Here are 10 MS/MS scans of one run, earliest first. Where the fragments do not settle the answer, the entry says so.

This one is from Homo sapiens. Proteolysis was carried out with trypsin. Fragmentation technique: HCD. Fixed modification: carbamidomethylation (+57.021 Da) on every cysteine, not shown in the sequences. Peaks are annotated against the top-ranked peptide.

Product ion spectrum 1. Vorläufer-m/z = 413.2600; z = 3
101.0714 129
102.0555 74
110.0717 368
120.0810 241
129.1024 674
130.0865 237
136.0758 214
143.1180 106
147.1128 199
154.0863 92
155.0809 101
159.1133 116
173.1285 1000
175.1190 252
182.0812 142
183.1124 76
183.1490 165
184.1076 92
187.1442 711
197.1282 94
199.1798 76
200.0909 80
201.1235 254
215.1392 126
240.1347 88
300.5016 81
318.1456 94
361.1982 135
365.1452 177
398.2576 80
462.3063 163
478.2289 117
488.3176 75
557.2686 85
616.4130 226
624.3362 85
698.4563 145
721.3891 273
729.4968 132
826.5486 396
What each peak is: y1-H2O = 129.1024 | y1-NH3 = 130.0865 | y1 = 147.1128 | a2 = 173.1285 | b2-H2O = 183.1124 | b2 = 201.1235 | y8^2+ = 462.3063 | y5 = 616.4130 | y6 = 729.4968 | y7 = 826.5486
Peptide: SLNPPLTIVRK
Reliability: almost certain, 99%

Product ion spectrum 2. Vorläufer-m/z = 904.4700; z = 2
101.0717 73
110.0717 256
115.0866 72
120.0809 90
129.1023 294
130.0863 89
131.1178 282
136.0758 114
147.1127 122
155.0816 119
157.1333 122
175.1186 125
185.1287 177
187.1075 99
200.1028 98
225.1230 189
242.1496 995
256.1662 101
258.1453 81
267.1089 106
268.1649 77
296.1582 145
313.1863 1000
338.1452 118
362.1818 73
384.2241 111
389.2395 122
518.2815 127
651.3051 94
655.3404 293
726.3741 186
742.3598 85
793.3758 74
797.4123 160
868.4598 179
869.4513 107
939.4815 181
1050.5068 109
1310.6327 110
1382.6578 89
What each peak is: Imm-Q = 101.0717 | Imm-H = 110.0717 | y1-H2O = 129.1023 | y1-NH3 = 130.0863 | y1 = 147.1127 | internal AL-CO = 157.1333 | internal AL = 185.1287 | internal QA = 200.1028 | b2-NH3 = 225.1230 | b2 = 242.1496 | internal ALA = 256.1662 | y2-H2O = 258.1453 | internal HE = 267.1089 | b3-NH3 = 296.1582 | b3 = 313.1863 | internal AHE = 338.1452 | internal QALA = 384.2241 | y3 = 389.2395 | y4 = 518.2815 | y5 = 655.3404 | y6 = 726.3741 | y7 = 797.4123 | b9 = 939.4815 | y12 = 1310.6327
Peptide: LQALANEQAAAAHELEK with an M+1 precursor
Reliability: highly likely, 90%

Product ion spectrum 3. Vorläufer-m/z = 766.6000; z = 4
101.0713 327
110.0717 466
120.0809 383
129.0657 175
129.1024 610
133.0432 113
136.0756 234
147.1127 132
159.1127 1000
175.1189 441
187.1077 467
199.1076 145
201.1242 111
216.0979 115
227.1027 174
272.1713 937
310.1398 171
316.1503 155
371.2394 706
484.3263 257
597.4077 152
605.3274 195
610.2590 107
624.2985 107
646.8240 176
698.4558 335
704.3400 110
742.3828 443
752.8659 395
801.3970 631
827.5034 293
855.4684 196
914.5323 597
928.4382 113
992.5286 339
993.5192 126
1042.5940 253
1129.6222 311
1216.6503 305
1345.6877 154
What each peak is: a2 = 101.0713 | Imm-H = 110.0717 | Imm-F = 120.0809 | b2 = 129.0657 | Imm-C(cam) = 133.0432 | Imm-Y = 136.0756 | y1 = 175.1189 | internal PPD = 310.1398 | y5 = 605.3274 | internal PPDYH = 610.2590 | y10^2+ = 646.8240 | y11^2+ = 704.3400 | y6 = 742.3828 | y12^2+ = 752.8659 | y13^2+ = 801.3970 | y7 = 855.4684 | y8 = 992.5286
Peptide: GAPETLHSM[+15.9949]FSQCPPDYHHIHTEISR
Reliability: highly likely, 90%

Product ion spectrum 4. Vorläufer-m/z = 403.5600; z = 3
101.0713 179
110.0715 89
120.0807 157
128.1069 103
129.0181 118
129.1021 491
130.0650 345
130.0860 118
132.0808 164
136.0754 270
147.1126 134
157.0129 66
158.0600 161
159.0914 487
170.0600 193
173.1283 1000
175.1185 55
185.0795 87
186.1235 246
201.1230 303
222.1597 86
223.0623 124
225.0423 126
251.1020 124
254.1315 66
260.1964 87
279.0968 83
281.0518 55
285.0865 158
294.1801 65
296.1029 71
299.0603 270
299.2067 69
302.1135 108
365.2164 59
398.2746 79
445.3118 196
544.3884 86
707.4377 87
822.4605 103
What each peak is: y1-H2O = 129.1021 | y1-NH3 = 130.0860 | Imm-Y = 136.0754 | y1 = 147.1126 | Imm-W = 159.0914 | a2 = 173.1283 | internal GK = 186.1235 | b2 = 201.1230 | internal DY-CO = 251.1020 | y2 = 260.1964 | internal DY = 279.0968 | internal GKL = 299.2067 | internal WD = 302.1135 | internal VGKL = 398.2746 | y4 = 445.3118 | y6 = 707.4377
Peptide: TVWDYVGKLK
Reliability: almost certain, 99%

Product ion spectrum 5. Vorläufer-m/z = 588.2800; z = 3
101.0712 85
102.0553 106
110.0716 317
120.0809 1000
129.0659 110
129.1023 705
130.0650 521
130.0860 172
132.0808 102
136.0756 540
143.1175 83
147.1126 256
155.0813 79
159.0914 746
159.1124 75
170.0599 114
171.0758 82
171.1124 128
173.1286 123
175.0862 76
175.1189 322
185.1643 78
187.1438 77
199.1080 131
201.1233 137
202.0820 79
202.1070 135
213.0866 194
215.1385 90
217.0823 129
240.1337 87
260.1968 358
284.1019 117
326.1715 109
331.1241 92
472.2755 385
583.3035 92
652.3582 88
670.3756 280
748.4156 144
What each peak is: Imm-E = 102.0553 | Imm-F = 120.0809 | y1-H2O = 129.1023 | y1-NH3 = 130.0860 | y1 = 147.1126 | Imm-W = 159.0914 | internal PT-CO = 171.1124 | internal PT = 199.1080 | internal NS = 202.0820 | internal PD = 213.0866 | b2 = 217.0823 | y2 = 260.1968 | internal PDI = 326.1715 | b3 = 331.1241 | y4 = 472.2755 | y6 = 670.3756
Peptide: TDNSEVFWNPTPDIK
Reliability: highly likely, 90%

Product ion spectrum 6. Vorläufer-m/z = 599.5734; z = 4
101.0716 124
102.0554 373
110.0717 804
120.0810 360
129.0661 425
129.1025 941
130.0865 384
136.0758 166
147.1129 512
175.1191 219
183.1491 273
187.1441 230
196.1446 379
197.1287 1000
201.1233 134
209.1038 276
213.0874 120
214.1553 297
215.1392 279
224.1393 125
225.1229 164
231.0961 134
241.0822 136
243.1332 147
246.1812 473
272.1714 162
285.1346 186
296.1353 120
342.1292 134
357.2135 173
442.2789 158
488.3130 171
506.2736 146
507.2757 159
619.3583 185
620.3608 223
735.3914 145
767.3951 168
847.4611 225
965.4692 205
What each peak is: a1 = 101.0716 | Imm-E = 102.0554 | Imm-H = 110.0717 | Imm-F = 120.0810 | y1-H2O = 129.1025 | y1-NH3 = 130.0865 | y1 = 147.1129 | a2 = 214.1553 | b2-H2O = 224.1393 | b2-NH3 = 225.1229 | y2 = 246.1812 | y3-H2O = 357.2135 | y4 = 488.3130 | b7-H2O = 767.3951 | y7 = 847.4611
Peptide: QIEETLAHFHLTKDMLLEVK
Reliability: about even, 60%

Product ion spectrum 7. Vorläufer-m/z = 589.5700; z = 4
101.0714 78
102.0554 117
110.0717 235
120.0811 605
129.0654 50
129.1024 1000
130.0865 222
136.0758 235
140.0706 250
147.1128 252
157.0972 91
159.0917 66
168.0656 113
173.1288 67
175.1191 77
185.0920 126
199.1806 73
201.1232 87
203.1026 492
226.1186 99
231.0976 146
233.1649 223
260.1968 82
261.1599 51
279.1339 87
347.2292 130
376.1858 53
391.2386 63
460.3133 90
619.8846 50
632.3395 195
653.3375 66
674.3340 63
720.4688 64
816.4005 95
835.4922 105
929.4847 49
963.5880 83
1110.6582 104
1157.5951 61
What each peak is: Imm-E = 102.0554 | Imm-F = 120.0811 | y1-H2O = 129.1024 | y1-NH3 = 130.0865 | y1 = 147.1128 | internal LS-CO = 173.1288 | internal LS = 201.1232 | a2 = 203.1026 | b2 = 231.0976 | internal FL-CO = 233.1649 | y2 = 260.1968 | internal FL = 261.1599 | b5-H2O^2+ = 279.1339 | y3 = 347.2292 | internal DFL = 376.1858 | y4 = 460.3133 | y10^2+ = 619.8846 | y6 = 720.4688 | y7 = 835.4922 | y8 = 963.5880 | y9 = 1110.6582
Peptide: TETDKENAEVKFKDFLLSLK
Reliability: highly likely, 90%

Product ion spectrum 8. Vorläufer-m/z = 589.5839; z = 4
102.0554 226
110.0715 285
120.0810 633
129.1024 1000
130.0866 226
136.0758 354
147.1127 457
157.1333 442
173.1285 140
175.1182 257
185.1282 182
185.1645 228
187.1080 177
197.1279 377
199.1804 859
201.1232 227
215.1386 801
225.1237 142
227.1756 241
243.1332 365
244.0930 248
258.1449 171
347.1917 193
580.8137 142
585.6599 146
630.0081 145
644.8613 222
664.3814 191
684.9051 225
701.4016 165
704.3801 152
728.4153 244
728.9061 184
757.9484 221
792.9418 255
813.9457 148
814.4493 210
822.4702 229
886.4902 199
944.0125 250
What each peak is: Imm-E = 102.0554 | y1-H2O = 129.1024 | y1-NH3 = 130.0866 | y1 = 147.1127 | a2 = 199.1804 | b2 = 227.1756 | y2-H2O = 258.1449 | y3 = 347.1917 | y10^2+ = 580.8137 | y11^2+ = 644.8613 | y12^2+ = 701.4016 | y13^2+ = 757.9484 | y14-NH3^2+ = 813.9457 | y14-NH3^2+ M+1 = 814.4493 | y14^2+ = 822.4702 | y15^2+ = 886.4902 | y16^2+ = 944.0125
Peptide: ILELDQELIKAERELSKAEK
Reliability: almost certain, 99%

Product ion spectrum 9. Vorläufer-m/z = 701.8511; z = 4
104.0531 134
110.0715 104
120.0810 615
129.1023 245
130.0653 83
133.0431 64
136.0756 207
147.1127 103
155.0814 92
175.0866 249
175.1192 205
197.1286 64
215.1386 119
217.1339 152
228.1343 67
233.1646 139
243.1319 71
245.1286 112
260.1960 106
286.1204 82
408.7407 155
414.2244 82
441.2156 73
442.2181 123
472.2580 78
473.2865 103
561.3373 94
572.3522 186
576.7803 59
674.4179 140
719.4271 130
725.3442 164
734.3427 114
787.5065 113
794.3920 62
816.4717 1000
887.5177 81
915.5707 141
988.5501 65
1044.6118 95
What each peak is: Imm-M = 104.0531 | Imm-H = 110.0715 | Imm-F = 120.0810 | y1 = 175.1192 | a2 = 215.1386 | internal PF-CO = 217.1339 | internal VQ = 228.1343 | b2 = 243.1319 | internal PF = 245.1286 | y7^2+ = 408.7407 | internal PFVQ = 472.2580 | y4 = 473.2865 | y5 = 572.3522 | b11^2+ = 576.7803 | y6 = 719.4271 | b14-H2O^2+ = 725.3442 | b14^2+ = 734.3427 | y7 = 816.4717 | y8 = 887.5177 | y9 = 988.5501
Peptide: EIGHKNPSAM[+15.9949]AVESFMATAPFVQIGR
Reliability: highly likely, 85%

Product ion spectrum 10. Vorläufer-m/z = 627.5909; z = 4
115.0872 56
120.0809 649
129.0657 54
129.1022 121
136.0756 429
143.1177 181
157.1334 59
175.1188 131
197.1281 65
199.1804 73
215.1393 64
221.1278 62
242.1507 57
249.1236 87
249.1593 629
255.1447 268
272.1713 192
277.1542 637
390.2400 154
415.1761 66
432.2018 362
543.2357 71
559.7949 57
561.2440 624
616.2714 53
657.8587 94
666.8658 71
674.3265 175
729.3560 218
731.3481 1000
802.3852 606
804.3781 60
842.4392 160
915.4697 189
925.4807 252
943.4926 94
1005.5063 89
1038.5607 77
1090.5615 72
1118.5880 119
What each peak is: Imm-F = 120.0809 | internal AG = 129.0657 | Imm-Y = 136.0756 | y1 = 175.1188 | internal IT-H2O = 197.1281 | internal IT = 215.1393 | internal TF-CO = 221.1278 | internal LAG = 242.1507 | internal TF = 249.1236 | a2 = 249.1593 | y2-NH3 = 255.1447 | y2 = 272.1713 | b2 = 277.1542 | b3 = 390.2400 | y3-NH3 = 415.1761 | y3 = 432.2018 | y4-H2O = 543.2357 | b9^2+ = 559.7949 | y4 = 561.2440 | internal PKETC = 616.2714 | b11-H2O^2+ = 657.8587 | b11^2+ = 666.8658 | y5 = 674.3265 | internal PKETCL = 729.3560 | y6 = 731.3481 | y7 = 802.3852 | y8 = 915.4697 | b8 = 1005.5063 | b9 = 1118.5880
Peptide: LYLPKETCLITFLLAGIECPR
Reliability: almost certain, 99%